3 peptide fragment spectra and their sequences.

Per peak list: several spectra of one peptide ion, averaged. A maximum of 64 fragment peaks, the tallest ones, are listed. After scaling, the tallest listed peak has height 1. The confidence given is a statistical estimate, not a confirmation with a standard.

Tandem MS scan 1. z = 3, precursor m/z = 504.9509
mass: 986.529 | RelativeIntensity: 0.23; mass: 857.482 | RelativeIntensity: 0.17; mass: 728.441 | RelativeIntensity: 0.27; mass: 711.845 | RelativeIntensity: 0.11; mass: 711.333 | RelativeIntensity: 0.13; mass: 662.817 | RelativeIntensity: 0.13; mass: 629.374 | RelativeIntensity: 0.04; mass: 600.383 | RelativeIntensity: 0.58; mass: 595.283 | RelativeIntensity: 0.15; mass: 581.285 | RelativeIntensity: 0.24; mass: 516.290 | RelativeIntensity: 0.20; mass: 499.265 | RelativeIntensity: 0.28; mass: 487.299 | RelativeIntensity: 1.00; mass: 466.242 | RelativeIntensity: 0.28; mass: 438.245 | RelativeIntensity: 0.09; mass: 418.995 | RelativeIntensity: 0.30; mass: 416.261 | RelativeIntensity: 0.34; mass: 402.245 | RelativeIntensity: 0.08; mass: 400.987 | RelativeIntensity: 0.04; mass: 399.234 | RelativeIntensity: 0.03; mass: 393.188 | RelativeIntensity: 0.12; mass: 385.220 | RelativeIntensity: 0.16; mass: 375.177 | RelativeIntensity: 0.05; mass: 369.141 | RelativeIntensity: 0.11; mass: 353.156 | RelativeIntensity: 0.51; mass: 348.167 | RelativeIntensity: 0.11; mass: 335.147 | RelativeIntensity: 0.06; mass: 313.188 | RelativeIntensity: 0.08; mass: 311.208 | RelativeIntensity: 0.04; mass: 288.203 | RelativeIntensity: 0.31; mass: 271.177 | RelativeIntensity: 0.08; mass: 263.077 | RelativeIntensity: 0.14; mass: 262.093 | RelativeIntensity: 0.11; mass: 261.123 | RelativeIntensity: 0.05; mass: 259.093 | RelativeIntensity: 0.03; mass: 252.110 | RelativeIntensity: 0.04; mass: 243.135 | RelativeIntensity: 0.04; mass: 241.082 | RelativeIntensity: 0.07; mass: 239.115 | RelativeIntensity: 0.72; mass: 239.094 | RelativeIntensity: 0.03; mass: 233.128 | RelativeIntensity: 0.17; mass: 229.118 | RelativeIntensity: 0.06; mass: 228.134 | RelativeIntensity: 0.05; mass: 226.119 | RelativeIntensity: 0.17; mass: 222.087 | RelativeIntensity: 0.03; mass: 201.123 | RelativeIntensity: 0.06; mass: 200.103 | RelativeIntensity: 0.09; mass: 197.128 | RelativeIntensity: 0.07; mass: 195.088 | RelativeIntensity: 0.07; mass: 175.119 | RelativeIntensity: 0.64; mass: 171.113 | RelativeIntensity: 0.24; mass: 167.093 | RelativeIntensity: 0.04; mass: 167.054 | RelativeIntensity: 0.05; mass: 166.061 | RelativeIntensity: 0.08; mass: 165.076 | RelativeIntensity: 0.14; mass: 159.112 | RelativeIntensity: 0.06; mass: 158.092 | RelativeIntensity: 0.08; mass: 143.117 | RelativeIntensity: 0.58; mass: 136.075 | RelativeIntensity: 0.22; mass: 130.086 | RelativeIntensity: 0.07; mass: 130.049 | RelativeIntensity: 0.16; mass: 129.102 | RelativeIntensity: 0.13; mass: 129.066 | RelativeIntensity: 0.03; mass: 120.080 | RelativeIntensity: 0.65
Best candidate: GLIGSVEEQLAQLR
Probability: 99%
Molecular formula: C65H113N19O22
Peak assignments:
mass: 986.529 | RelativeIntensity: 0.23 | ann: y8; mass: 857.482 | RelativeIntensity: 0.17 | ann: y7; mass: 728.441 | RelativeIntensity: 0.27 | ann: y6; mass: 711.845 | RelativeIntensity: 0.11 | ann: ?; mass: 711.333 | RelativeIntensity: 0.13 | ann: ?; mass: 662.817 | RelativeIntensity: 0.13 | ann: ?; mass: 629.374 | RelativeIntensity: 0.04 | ann: ?; mass: 600.383 | RelativeIntensity: 0.58 | ann: y5; mass: 595.283 | RelativeIntensity: 0.15 | ann: ?; mass: 581.285 | RelativeIntensity: 0.24 | ann: ?; mass: 516.290 | RelativeIntensity: 0.20 | ann: ?; mass: 499.265 | RelativeIntensity: 0.28 | ann: ?; mass: 487.299 | RelativeIntensity: 1.00 | ann: y4; mass: 466.242 | RelativeIntensity: 0.28 | ann: ?; mass: 438.245 | RelativeIntensity: 0.09 | ann: ?; mass: 418.995 | RelativeIntensity: 0.30 | ann: ?; mass: 416.261 | RelativeIntensity: 0.34 | ann: y3; mass: 402.245 | RelativeIntensity: 0.08 | ann: ?; mass: 400.987 | RelativeIntensity: 0.04 | ann: ?; mass: 399.234 | RelativeIntensity: 0.03 | ann: y3-NH3; mass: 393.188 | RelativeIntensity: 0.12 | ann: ?; mass: 385.220 | RelativeIntensity: 0.16 | ann: ?; mass: 375.177 | RelativeIntensity: 0.05 | ann: ?; mass: 369.141 | RelativeIntensity: 0.11 | ann: ?; mass: 353.156 | RelativeIntensity: 0.51 | ann: ?; mass: 348.167 | RelativeIntensity: 0.11 | ann: ?; mass: 335.147 | RelativeIntensity: 0.06 | ann: ?; mass: 313.188 | RelativeIntensity: 0.08 | ann: internal QLA; mass: 311.208 | RelativeIntensity: 0.04 | ann: ?; mass: 288.203 | RelativeIntensity: 0.31 | ann: y2; mass: 271.177 | RelativeIntensity: 0.08 | ann: y2-NH3; mass: 263.077 | RelativeIntensity: 0.14 | ann: ?; mass: 262.093 | RelativeIntensity: 0.11 | ann: ?; mass: 261.123 | RelativeIntensity: 0.05 | ann: ?; mass: 259.093 | RelativeIntensity: 0.03 | ann: internal EE; mass: 252.110 | RelativeIntensity: 0.04 | ann: ?; mass: 243.135 | RelativeIntensity: 0.04 | ann: ?; mass: 241.082 | RelativeIntensity: 0.07 | ann: internal EE-H2O; mass: 239.115 | RelativeIntensity: 0.72 | ann: ?; mass: 239.094 | RelativeIntensity: 0.03 | ann: ?; mass: 233.128 | RelativeIntensity: 0.17 | ann: ?; mass: 229.118 | RelativeIntensity: 0.06 | ann: internal VE; mass: 228.134 | RelativeIntensity: 0.05 | ann: ?; mass: 226.119 | RelativeIntensity: 0.17 | ann: ?; mass: 222.087 | RelativeIntensity: 0.03 | ann: ?; mass: 201.123 | RelativeIntensity: 0.06 | ann: internal VE-CO; mass: 200.103 | RelativeIntensity: 0.09 | ann: internal AQ; mass: 197.128 | RelativeIntensity: 0.07 | ann: ?; mass: 195.088 | RelativeIntensity: 0.07 | ann: ?; mass: 175.119 | RelativeIntensity: 0.64 | ann: y1; mass: 171.113 | RelativeIntensity: 0.24 | ann: b2; mass: 167.093 | RelativeIntensity: 0.04 | ann: ?; mass: 167.054 | RelativeIntensity: 0.05 | ann: ?; mass: 166.061 | RelativeIntensity: 0.08 | ann: ?; mass: 165.076 | RelativeIntensity: 0.14 | ann: ?; mass: 159.112 | RelativeIntensity: 0.06 | ann: ?; mass: 158.092 | RelativeIntensity: 0.08 | ann: y1-NH3; mass: 143.117 | RelativeIntensity: 0.58 | ann: a2; mass: 136.075 | RelativeIntensity: 0.22 | ann: ?; mass: 130.086 | RelativeIntensity: 0.07 | ann: ?; mass: 130.049 | RelativeIntensity: 0.16 | ann: ?; mass: 129.102 | RelativeIntensity: 0.13 | ann: ?; mass: 129.066 | RelativeIntensity: 0.03 | ann: ?; mass: 120.080 | RelativeIntensity: 0.65 | ann: ?

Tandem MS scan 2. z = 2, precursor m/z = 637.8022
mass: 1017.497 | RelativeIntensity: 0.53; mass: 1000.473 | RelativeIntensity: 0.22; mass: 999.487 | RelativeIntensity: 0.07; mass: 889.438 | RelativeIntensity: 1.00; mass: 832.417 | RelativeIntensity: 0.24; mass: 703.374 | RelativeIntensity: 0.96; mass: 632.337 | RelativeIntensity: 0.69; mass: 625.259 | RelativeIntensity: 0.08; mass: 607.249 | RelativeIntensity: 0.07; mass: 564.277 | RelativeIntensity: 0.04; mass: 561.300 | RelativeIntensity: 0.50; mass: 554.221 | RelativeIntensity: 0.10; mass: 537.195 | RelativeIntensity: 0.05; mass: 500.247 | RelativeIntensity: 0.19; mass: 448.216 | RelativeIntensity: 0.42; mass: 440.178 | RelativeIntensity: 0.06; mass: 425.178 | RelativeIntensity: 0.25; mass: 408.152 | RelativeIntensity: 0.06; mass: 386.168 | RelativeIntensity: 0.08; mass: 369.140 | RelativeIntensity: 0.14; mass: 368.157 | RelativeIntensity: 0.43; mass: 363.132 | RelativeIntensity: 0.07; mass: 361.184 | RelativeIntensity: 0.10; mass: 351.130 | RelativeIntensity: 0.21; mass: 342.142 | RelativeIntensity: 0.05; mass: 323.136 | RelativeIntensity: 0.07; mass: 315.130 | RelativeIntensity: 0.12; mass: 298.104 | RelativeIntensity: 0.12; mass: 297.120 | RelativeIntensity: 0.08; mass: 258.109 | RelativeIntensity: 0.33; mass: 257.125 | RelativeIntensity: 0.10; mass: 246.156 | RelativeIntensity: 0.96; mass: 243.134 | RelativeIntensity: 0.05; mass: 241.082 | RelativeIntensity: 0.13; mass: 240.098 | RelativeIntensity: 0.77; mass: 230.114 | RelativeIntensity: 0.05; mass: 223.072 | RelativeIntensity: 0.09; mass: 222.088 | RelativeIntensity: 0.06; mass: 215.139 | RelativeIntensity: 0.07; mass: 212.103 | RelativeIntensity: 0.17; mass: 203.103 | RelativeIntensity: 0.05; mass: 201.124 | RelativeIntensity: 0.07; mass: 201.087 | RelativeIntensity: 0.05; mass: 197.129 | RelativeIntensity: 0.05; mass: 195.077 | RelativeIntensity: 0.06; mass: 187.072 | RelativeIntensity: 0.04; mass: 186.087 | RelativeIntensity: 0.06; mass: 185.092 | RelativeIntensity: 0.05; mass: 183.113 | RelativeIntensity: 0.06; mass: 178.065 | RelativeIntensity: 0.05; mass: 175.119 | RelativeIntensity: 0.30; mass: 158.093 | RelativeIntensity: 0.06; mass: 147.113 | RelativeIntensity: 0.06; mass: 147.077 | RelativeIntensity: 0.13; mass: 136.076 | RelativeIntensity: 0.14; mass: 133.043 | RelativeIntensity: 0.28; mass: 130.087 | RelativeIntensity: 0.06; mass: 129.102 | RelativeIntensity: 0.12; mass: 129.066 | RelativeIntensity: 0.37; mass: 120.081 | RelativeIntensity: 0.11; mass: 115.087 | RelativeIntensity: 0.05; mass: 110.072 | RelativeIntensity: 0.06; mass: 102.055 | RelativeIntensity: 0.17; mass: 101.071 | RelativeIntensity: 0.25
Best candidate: EQQGEAALSDAR
Probability: 99%
Molecular formula: C50H83N17O22
Peak assignments:
mass: 1017.497 | RelativeIntensity: 0.53 | ann: y10; mass: 1000.473 | RelativeIntensity: 0.22 | ann: y10-NH3; mass: 999.487 | RelativeIntensity: 0.07 | ann: y10-H2O; mass: 889.438 | RelativeIntensity: 1.00 | ann: y9; mass: 832.417 | RelativeIntensity: 0.24 | ann: y8; mass: 703.374 | RelativeIntensity: 0.96 | ann: y7; mass: 632.337 | RelativeIntensity: 0.69 | ann: y6; mass: 625.259 | RelativeIntensity: 0.08 | ann: b6-H2O; mass: 607.249 | RelativeIntensity: 0.07 | ann: ?; mass: 564.277 | RelativeIntensity: 0.04 | ann: y11-H2O^2; mass: 561.300 | RelativeIntensity: 0.50 | ann: y5; mass: 554.221 | RelativeIntensity: 0.10 | ann: b5-H2O; mass: 537.195 | RelativeIntensity: 0.05 | ann: ?; mass: 500.247 | RelativeIntensity: 0.19 | ann: y10-H2O^2; mass: 448.216 | RelativeIntensity: 0.42 | ann: y4; mass: 440.178 | RelativeIntensity: 0.06 | ann: ?; mass: 425.178 | RelativeIntensity: 0.25 | ann: b4-H2O; mass: 408.152 | RelativeIntensity: 0.06 | ann: ?; mass: 386.168 | RelativeIntensity: 0.08 | ann: b3; mass: 369.140 | RelativeIntensity: 0.14 | ann: b3-NH3; mass: 368.157 | RelativeIntensity: 0.43 | ann: b3-H2O; mass: 363.132 | RelativeIntensity: 0.07 | ann: ?; mass: 361.184 | RelativeIntensity: 0.10 | ann: y3; mass: 351.130 | RelativeIntensity: 0.21 | ann: ?; mass: 342.142 | RelativeIntensity: 0.05 | ann: ?; mass: 323.136 | RelativeIntensity: 0.07 | ann: ?; mass: 315.130 | RelativeIntensity: 0.12 | ann: internal QGE; mass: 298.104 | RelativeIntensity: 0.12 | ann: ?; mass: 297.120 | RelativeIntensity: 0.08 | ann: internal QGE-H2O; mass: 258.109 | RelativeIntensity: 0.33 | ann: b2; mass: 257.125 | RelativeIntensity: 0.10 | ann: internal QQ; mass: 246.156 | RelativeIntensity: 0.96 | ann: y2; mass: 243.134 | RelativeIntensity: 0.05 | ann: ?; mass: 241.082 | RelativeIntensity: 0.13 | ann: b2-NH3; mass: 240.098 | RelativeIntensity: 0.77 | ann: b2-H2O; mass: 230.114 | RelativeIntensity: 0.05 | ann: a2; mass: 223.072 | RelativeIntensity: 0.09 | ann: ?; mass: 222.088 | RelativeIntensity: 0.06 | ann: ?; mass: 215.139 | RelativeIntensity: 0.07 | ann: ?; mass: 212.103 | RelativeIntensity: 0.17 | ann: ?; mass: 203.103 | RelativeIntensity: 0.05 | ann: ?; mass: 201.124 | RelativeIntensity: 0.07 | ann: internal LS; mass: 201.087 | RelativeIntensity: 0.05 | ann: internal EA; mass: 197.129 | RelativeIntensity: 0.05 | ann: ?; mass: 195.077 | RelativeIntensity: 0.06 | ann: ?; mass: 187.072 | RelativeIntensity: 0.04 | ann: internal GE; mass: 186.087 | RelativeIntensity: 0.06 | ann: internal QG; mass: 185.092 | RelativeIntensity: 0.05 | ann: ?; mass: 183.113 | RelativeIntensity: 0.06 | ann: internal LS-H2O; mass: 178.065 | RelativeIntensity: 0.05 | ann: ?; mass: 175.119 | RelativeIntensity: 0.30 | ann: y1; mass: 158.093 | RelativeIntensity: 0.06 | ann: y1-NH3; mass: 147.113 | RelativeIntensity: 0.06 | ann: ?; mass: 147.077 | RelativeIntensity: 0.13 | ann: ?; mass: 136.076 | RelativeIntensity: 0.14 | ann: ?; mass: 133.043 | RelativeIntensity: 0.28 | ann: ?; mass: 130.087 | RelativeIntensity: 0.06 | ann: ?; mass: 129.102 | RelativeIntensity: 0.12 | ann: ?; mass: 129.066 | RelativeIntensity: 0.37 | ann: ?; mass: 120.081 | RelativeIntensity: 0.11 | ann: ?; mass: 115.087 | RelativeIntensity: 0.05 | ann: ?; mass: 110.072 | RelativeIntensity: 0.06 | ann: ?; mass: 102.055 | RelativeIntensity: 0.17 | ann: a1; mass: 101.071 | RelativeIntensity: 0.25 | ann: immonium Q

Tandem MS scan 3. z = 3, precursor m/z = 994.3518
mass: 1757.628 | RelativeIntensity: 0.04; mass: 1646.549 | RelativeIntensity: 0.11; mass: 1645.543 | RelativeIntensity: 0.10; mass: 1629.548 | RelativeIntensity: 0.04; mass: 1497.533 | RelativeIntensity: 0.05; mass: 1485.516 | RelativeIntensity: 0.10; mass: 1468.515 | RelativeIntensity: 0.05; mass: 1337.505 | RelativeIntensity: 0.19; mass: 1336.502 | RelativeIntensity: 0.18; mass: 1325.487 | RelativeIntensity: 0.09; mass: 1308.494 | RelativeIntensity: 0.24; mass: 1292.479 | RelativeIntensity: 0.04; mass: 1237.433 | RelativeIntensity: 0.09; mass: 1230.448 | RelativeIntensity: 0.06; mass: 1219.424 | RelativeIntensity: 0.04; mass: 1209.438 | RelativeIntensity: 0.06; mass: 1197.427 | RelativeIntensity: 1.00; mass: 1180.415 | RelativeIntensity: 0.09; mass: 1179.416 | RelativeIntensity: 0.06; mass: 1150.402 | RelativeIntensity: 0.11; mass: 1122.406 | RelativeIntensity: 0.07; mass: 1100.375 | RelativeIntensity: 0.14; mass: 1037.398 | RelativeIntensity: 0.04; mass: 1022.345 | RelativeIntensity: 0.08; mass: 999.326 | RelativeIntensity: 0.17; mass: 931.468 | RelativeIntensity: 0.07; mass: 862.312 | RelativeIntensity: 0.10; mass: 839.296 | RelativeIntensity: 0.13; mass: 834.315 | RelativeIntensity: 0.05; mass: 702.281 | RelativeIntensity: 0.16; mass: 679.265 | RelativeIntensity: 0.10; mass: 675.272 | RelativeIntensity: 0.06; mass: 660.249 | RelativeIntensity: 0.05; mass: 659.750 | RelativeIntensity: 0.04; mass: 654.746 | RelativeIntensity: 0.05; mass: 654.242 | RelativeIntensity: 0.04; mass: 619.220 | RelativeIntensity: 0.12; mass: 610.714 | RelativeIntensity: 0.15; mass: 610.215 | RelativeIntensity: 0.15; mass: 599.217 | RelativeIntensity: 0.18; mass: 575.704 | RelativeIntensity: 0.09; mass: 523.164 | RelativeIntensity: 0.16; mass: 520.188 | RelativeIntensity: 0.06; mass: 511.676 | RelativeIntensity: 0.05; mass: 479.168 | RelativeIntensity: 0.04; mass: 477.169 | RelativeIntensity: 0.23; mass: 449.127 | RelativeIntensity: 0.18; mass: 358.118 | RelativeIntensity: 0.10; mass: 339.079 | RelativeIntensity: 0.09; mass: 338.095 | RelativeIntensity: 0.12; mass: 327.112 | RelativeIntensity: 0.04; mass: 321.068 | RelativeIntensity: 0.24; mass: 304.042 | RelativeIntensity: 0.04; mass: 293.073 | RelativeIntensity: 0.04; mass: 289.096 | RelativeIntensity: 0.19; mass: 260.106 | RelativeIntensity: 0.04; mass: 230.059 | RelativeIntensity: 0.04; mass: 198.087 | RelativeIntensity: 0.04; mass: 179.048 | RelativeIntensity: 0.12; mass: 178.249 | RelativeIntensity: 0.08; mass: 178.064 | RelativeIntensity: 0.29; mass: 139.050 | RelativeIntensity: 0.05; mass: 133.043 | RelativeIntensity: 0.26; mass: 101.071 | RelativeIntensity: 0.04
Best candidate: C(cam)C(cam)RPQC(cam)C(cam)QSVC(cam)C(cam)QPTC(cam)C(cam)RPSC(cam)C(cam)
Probability: 99%
Molecular formula: C107H177N41O39S10
Peak assignments:
mass: 1757.628 | RelativeIntensity: 0.04 | ann: ?; mass: 1646.549 | RelativeIntensity: 0.11 | ann: y12 isotope; mass: 1645.543 | RelativeIntensity: 0.10 | ann: y12; mass: 1629.548 | RelativeIntensity: 0.04 | ann: ?; mass: 1497.533 | RelativeIntensity: 0.05 | ann: ?; mass: 1485.516 | RelativeIntensity: 0.10 | ann: y11; mass: 1468.515 | RelativeIntensity: 0.05 | ann: ?; mass: 1337.505 | RelativeIntensity: 0.19 | ann: b10 isotope; mass: 1336.502 | RelativeIntensity: 0.18 | ann: b10; mass: 1325.487 | RelativeIntensity: 0.09 | ann: y10; mass: 1308.494 | RelativeIntensity: 0.24 | ann: a10; mass: 1292.479 | RelativeIntensity: 0.04 | ann: ?; mass: 1237.433 | RelativeIntensity: 0.09 | ann: b9; mass: 1230.448 | RelativeIntensity: 0.06 | ann: ?; mass: 1219.424 | RelativeIntensity: 0.04 | ann: b9-H2O; mass: 1209.438 | RelativeIntensity: 0.06 | ann: a9; mass: 1197.427 | RelativeIntensity: 1.00 | ann: y9; mass: 1180.415 | RelativeIntensity: 0.09 | ann: ?; mass: 1179.416 | RelativeIntensity: 0.06 | ann: y9-H2O; mass: 1150.402 | RelativeIntensity: 0.11 | ann: b8; mass: 1122.406 | RelativeIntensity: 0.07 | ann: a8; mass: 1100.375 | RelativeIntensity: 0.14 | ann: y8; mass: 1037.398 | RelativeIntensity: 0.04 | ann: ?; mass: 1022.345 | RelativeIntensity: 0.08 | ann: b7; mass: 999.326 | RelativeIntensity: 0.17 | ann: y7; mass: 931.468 | RelativeIntensity: 0.07 | ann: ?; mass: 862.312 | RelativeIntensity: 0.10 | ann: b6; mass: 839.296 | RelativeIntensity: 0.13 | ann: y6; mass: 834.315 | RelativeIntensity: 0.05 | ann: a6; mass: 702.281 | RelativeIntensity: 0.16 | ann: b5; mass: 679.265 | RelativeIntensity: 0.10 | ann: y5; mass: 675.272 | RelativeIntensity: 0.06 | ann: internal PTC(cam)C(cam)R; mass: 660.249 | RelativeIntensity: 0.05 | ann: b10-H2O^2 isotope; mass: 659.750 | RelativeIntensity: 0.04 | ann: b10-H2O^2; mass: 654.746 | RelativeIntensity: 0.05 | ann: y10-H2O^2 isotope; mass: 654.242 | RelativeIntensity: 0.04 | ann: y10-H2O^2; mass: 619.220 | RelativeIntensity: 0.12 | ann: b9^2; mass: 610.714 | RelativeIntensity: 0.15 | ann: b9-H2O^2 isotope; mass: 610.215 | RelativeIntensity: 0.15 | ann: b9-H2O^2; mass: 599.217 | RelativeIntensity: 0.18 | ann: y9^2; mass: 575.704 | RelativeIntensity: 0.09 | ann: b8^2; mass: 523.164 | RelativeIntensity: 0.16 | ann: y4; mass: 520.188 | RelativeIntensity: 0.06 | ann: ?; mass: 511.676 | RelativeIntensity: 0.05 | ann: b7^2; mass: 479.168 | RelativeIntensity: 0.04 | ann: ?; mass: 477.169 | RelativeIntensity: 0.23 | ann: b3; mass: 449.127 | RelativeIntensity: 0.18 | ann: internal QC(cam)C(cam); mass: 358.118 | RelativeIntensity: 0.10 | ann: ?; mass: 339.079 | RelativeIntensity: 0.09 | ann: y2; mass: 338.095 | RelativeIntensity: 0.12 | ann: ?; mass: 327.112 | RelativeIntensity: 0.04 | ann: ?; mass: 321.068 | RelativeIntensity: 0.24 | ann: b2; mass: 304.042 | RelativeIntensity: 0.04 | ann: ?; mass: 293.073 | RelativeIntensity: 0.04 | ann: a2; mass: 289.096 | RelativeIntensity: 0.19 | ann: internal QC(cam); mass: 260.106 | RelativeIntensity: 0.04 | ann: internal VC(cam); mass: 230.059 | RelativeIntensity: 0.04 | ann: ?; mass: 198.087 | RelativeIntensity: 0.04 | ann: ?; mass: 179.048 | RelativeIntensity: 0.12 | ann: y1; mass: 178.249 | RelativeIntensity: 0.08 | ann: ?; mass: 178.064 | RelativeIntensity: 0.29 | ann: ?; mass: 139.050 | RelativeIntensity: 0.05 | ann: ?; mass: 133.043 | RelativeIntensity: 0.26 | ann: a1; mass: 101.071 | RelativeIntensity: 0.04 | ann: immonium Q

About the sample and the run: The sample was sourced from Homo sapiens. Fragmented using HCD.